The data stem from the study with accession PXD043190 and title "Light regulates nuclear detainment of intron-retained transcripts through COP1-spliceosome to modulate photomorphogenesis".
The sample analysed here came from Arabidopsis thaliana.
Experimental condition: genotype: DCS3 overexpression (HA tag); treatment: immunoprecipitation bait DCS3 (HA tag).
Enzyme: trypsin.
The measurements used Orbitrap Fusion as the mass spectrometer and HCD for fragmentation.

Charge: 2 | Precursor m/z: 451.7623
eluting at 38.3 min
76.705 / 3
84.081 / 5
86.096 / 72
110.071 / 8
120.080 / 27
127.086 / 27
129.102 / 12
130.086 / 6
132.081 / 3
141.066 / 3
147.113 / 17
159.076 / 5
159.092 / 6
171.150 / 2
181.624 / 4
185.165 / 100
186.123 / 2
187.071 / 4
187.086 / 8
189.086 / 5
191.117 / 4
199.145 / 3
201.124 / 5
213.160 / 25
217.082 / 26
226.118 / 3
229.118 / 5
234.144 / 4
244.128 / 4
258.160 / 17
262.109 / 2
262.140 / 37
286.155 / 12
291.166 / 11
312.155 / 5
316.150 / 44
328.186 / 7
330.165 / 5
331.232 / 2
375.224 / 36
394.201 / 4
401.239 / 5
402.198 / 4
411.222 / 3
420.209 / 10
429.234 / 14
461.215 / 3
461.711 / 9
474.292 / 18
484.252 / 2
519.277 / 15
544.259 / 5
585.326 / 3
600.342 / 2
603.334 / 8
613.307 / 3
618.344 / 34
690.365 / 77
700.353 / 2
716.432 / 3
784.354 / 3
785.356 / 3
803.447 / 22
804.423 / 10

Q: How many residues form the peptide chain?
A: Residues: 8.

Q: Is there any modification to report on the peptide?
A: No modification to report.

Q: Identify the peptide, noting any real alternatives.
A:
- VLSEVIDK, probability 99%

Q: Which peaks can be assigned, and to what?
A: y1 147.113, y2 262.140, y3 375.224, y4 474.292, y5 603.334, y6 690.365, y7 803.447, b2 213.160, b4 429.234, y1-H2O 129.102, y1-NH3 130.086, y2-H2O 244.128, y5-H2O 585.326, b4-H2O 411.222, a2 185.165, a4 401.239, SE-CO internal 189.086, LS internal 201.124, SE internal 217.082, EV internal 229.118, LSE-H2O internal 312.155, SEV internal 316.150, VID internal 328.186, LSE internal 330.165, immonium K-NH3 84.081, immonium L/I 86.096

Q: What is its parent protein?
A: (thale cress) hypothetical protein (AT9943_LOCUS18768, A0A7G2F6F4), residues 114 to 121 (not unique: other genes encoding it, 3).

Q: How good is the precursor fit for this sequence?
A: Calculated m/z 451.7633 implies an error of -2.2 ppm.